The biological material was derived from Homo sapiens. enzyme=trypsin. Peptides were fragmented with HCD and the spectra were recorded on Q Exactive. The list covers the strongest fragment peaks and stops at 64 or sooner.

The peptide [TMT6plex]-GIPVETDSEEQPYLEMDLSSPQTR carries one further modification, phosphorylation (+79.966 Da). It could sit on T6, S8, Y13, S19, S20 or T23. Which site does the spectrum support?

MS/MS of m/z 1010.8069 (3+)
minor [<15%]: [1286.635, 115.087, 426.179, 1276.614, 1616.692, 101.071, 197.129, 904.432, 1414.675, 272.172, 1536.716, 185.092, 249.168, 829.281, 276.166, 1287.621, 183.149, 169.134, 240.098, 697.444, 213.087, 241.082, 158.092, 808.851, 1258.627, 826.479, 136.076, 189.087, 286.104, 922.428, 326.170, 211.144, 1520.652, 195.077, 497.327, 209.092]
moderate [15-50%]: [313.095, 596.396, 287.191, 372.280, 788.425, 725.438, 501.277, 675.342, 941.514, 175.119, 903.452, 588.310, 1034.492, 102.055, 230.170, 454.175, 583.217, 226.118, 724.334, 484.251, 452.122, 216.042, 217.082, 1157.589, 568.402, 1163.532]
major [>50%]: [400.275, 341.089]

It sits on Y13: [TMT6plex]-GIPVETDSEEQPY[Phospho]LEMDLSSPQTR. b9 at 1157.589, b10 at 1286.635 and y13 at 1616.692 can be matched with the modification on Y13, but not with it on S8. With the modification on Y13 there is a fit to y6 at 675.342, y7 at 788.425 and y8 at 903.452; with it on S19 there is not. Modification at Y13 explains b7 at 941.514, b9 at 1157.589 and b10 at 1286.635; modification at T6 does not.

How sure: 0.99
Fragment ions: imm(Q) at 101.071, imm(E) at 102.055, imm(Y) at 136.076, y1-NH3 at 158.092, internal PV-CO at 169.134, y1 at 175.119, internal IP-CO at 183.149, internal SP at 185.092, internal TD-CO at 189.087, internal PV at 197.129, internal IP at 211.144, imm(Y(ph)) at 216.042, internal TD at 217.082, internal QP at 226.118, cleaved tag at 230.170, y2 at 276.166, b1 at 287.191, internal PY[Phospho]-CO at 313.095, internal PVE at 326.170, internal PY[Phospho] at 341.089, a2 at 372.280, b2 at 400.275, internal PY[Phospho]L at 454.175, y4-NH3 at 484.251, b3 at 497.327, y4 at 501.277, a4 at 568.402, internal PY[Phospho]LE at 583.217, y5 at 588.310, b4 at 596.396, y6 at 675.342, a5 at 697.444, b5 at 725.438, y7 at 788.425, y13++ at 808.851, b6 at 826.479, internal PY[Phospho]LEMD at 829.281, y8 at 903.452, b7 at 941.514, y9 at 1034.492, b9 at 1157.589, y10 at 1163.532, a10 at 1258.627, y11 at 1276.614, b10 at 1286.635, b11 at 1414.675, y13 at 1616.692